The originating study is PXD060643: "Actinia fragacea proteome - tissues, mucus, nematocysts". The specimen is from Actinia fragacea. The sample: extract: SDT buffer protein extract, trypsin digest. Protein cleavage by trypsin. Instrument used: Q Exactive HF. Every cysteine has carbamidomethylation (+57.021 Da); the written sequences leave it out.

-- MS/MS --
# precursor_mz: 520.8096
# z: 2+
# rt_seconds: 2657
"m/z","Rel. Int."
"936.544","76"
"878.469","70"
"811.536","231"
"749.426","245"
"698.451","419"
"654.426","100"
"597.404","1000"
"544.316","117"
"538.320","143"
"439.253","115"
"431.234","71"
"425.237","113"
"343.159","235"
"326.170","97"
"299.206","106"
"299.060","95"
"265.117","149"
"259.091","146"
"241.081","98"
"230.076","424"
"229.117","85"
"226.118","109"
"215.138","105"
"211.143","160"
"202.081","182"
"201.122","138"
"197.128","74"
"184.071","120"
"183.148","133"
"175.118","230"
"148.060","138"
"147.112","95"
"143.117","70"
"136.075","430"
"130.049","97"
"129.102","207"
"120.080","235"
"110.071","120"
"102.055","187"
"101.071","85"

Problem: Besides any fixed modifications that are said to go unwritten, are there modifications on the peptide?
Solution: Modifications to report: none.

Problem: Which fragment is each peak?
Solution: 175.12 [y1], 597.40 [y5], 299.21 [y5²⁺], 698.45 [y6], 811.54 [y7], 230.08 [b2], 343.16 [b3], 202.08 [a2], 183.15 [internal-PI-CO], 197.13 [internal-LT-H2O], 201.12 [internal-DL-CO], 211.14 [internal-PI], 215.14 [internal-LT], 229.12 [internal-DL]

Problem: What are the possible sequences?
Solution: NDLTPILVR (98%)

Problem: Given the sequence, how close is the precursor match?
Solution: Calculation gives m/z 520.8086, hence an error of +2.0 ppm.